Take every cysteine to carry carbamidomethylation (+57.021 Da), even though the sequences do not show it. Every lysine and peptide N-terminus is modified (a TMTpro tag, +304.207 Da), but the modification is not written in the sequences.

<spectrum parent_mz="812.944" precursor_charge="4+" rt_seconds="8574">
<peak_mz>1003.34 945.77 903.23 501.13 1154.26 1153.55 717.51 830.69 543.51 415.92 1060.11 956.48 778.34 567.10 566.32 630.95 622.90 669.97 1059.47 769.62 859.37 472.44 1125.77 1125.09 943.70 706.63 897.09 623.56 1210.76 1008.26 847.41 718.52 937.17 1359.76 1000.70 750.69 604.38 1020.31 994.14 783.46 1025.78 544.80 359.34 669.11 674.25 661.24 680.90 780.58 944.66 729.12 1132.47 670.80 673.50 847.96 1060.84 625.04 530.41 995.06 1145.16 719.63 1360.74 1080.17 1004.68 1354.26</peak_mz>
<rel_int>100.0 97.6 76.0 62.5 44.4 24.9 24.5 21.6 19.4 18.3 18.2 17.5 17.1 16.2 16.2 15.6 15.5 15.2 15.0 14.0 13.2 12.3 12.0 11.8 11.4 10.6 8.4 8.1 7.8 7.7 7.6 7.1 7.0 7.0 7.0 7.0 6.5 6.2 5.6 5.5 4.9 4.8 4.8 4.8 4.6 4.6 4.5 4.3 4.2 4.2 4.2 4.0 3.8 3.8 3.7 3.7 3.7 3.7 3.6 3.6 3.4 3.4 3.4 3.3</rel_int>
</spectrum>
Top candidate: DLAILLGMLDPVEKDDNNMPVTAR
How sure: 99%
Other contenders: n/a
Elemental formula: C129[13C]14H240N32[15N]4O44S2
Monoisotopic mass: 3247.7442 Da
Share of listed intensity explained: 56%
From protein: Peroxiredoxin-6 (Prdx6, O08709)
Organism: Mus musculus
Neutral mass: 3247.747 Da
Residues whose order the peaks leave open: D1-A3, M8-L9, V12-K14, D15-M19, P20-R24
Matched peaks: 415.92 b5++, 472.44 b6++, 501.13 b7++, 543.51 y5+, 567.10 y10++, 604.38 b3+, 630.95 y14+++, 717.51 b4+, 718.52 b4+ iso1, 769.62 b12-H2O++ or y18+++, 830.69 b5+, 897.09 y13++, 943.70 b6+, 944.66 b6+ iso1, 945.77 y14++, 1000.70 b7+, 1003.34 y15++, 1059.47 b14++ or y16++, 1125.09 y17++, 1132.47 y10+, 1153.55 y18++, 1359.76 b10+, 1360.74 b10+ iso1

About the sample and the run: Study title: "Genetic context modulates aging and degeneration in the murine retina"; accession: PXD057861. Taxon: Mus musculus. Recorded for this sample: material: retina; mixed conditions: nine mouse strains at 4, 12 and 18 months, both sexes, plus pooled carrier channel. Proteolysis: trypsin. MS2 spectra: CID, acquired on Orbitrap Eclipse. MS2 resolution: low (0.5 m/z tolerance).